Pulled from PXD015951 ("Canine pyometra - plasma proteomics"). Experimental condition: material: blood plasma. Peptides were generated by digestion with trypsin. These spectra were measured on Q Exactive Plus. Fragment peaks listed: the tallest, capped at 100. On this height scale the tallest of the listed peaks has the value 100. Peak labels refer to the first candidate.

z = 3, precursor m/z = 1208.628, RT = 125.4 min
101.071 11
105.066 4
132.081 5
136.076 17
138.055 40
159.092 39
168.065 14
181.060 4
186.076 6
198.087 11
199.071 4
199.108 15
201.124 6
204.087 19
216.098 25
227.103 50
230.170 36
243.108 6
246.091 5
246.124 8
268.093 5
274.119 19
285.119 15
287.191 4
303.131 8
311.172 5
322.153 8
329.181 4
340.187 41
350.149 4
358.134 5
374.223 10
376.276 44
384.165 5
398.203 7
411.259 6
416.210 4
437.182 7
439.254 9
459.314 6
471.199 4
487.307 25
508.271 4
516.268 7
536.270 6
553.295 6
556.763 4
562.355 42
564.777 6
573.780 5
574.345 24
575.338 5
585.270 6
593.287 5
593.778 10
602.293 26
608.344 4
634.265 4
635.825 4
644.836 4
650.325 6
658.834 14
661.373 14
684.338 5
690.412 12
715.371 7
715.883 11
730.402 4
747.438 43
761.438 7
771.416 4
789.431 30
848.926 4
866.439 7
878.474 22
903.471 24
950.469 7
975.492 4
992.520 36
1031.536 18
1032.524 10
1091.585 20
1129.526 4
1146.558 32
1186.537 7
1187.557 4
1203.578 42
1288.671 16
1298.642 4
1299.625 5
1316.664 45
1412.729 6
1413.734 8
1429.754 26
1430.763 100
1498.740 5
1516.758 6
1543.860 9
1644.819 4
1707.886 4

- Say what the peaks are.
    376.276 y1 +K(+229.16)
  562.355 y2 +W
  690.412 y3 +Q
  747.438 y4 +G
  878.474 y5 +M
  992.520 y6 +N
  1091.585 y7 +V
  1430.763 y10 +PEL
  715.883 y10++
  1543.860 y11 +I
  287.191 b1 +(+229.16)-G
  374.223 b2 +S
  487.307 b3 +L
  574.345 b4 +S
  661.373 b5 +S
  789.431 b6 +Q
  903.471 b7 +N
  1031.536 b8 +Q
  1146.558 b9 +D
  1203.578 b10 +G
  1316.664 b11 +I
  1429.754 b12 +L
  730.402 y4-NH3
  975.492 y6-NH3
  1413.734 y10-NH3
  771.416 b6-H2O
  1129.526 b9-NH3
  1298.642 b11-H2O
  1299.625 b11-NH3
  1412.729 b12-NH3
  459.314 a3
  761.438 a6
  1288.671 a11
  198.087 int SQ-H2O
  199.108 int PE-CO
  201.124 int SL
  216.098 int SQ
  227.103 int PE
  243.108 int QN
  246.091 int NM
  246.124 int SW-CO
  274.119 int SW
  285.119 int SSQ-H2O
  303.131 int SSQ
  311.172 int LSQ-H2O
  322.153 int WY-CO
  329.181 int LSQ
  340.187 int IPE
  350.149 int WY
  358.134 int NQD
  437.182 int SWY
  439.254 int PELV
  553.295 int PELVN
  684.338 int PELVNM
  101.071 Q immonium
  136.076 Y immonium
  159.092 W immonium
  230.170 intact tag

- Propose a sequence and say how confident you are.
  {"(+229.16)-GSLSSQNQDGILSQSWYIPELVNMGQWK(+229.16)": 0.99}